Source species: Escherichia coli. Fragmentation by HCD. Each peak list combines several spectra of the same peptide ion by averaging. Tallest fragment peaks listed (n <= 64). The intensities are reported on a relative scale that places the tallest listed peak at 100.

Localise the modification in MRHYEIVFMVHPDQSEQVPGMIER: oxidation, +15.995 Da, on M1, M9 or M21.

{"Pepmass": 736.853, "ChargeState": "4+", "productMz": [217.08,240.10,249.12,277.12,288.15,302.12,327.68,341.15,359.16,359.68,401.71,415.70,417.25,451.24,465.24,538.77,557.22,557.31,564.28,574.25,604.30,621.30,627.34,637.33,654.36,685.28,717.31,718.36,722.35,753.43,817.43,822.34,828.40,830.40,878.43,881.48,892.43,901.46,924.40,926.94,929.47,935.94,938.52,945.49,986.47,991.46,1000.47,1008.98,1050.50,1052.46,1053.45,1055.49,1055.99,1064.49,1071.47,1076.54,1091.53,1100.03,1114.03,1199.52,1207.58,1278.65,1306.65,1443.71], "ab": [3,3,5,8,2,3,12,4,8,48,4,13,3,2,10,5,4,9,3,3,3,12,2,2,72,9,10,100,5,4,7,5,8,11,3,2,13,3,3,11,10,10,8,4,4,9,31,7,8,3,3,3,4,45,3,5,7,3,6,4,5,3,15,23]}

There is a fit between y6^2 at 359.68, y6 at 718.36 and b17^2 at 1064.49 and M21, and none between y6^2 at 359.68, y6 at 718.36 and b17^2 at 1064.49 and M9. Agreement with y6^2 at 359.68, y6 at 718.36 and b17^2 at 1064.49 is found for M21 but not for M1. The site is M21: MRHYEIVFMVHPDQSEQVPGM(ox)IER.

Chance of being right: 0.99
Identified fragments:
  718.36 y6
  654.36 y6-CH4SO
  359.68 y6^2
  1064.49 b17^2
  1000.47 b16^2
  1443.71 b11
  1306.65 b10
  892.43 b14^2
  415.70 b6^2
  621.30 y5
  327.68 y6-CH4SO^2
  926.94 b15-H2O^2
  830.40 b6
  935.94 b15^2
  717.31 b5
  929.47 b7
  465.24 b7^2
  557.31 y5-CH4SO
  685.28 internal PDQSEQ
  991.46 b16-H2O^2
  359.16 b5^2
  828.40 b13^2
  817.43 y7
  1114.03 b18^2
  538.77 b8^2
  722.35 b11^2
  1076.54 b8
  1207.58 b9
  1055.99 b17-NH3^2
  341.15 internal PDQ
  753.43 y7-CH4SO
  945.49 y8
  557.22 internal PDQSE
  1278.65 a10
  604.30 b9^2
  302.12 internal PGM(ox)
  1055.49 b17-H2O^2
  217.08 internal SE
  564.28 y4
  417.25 y3
  881.48 y8-CH4SO
  288.15 b2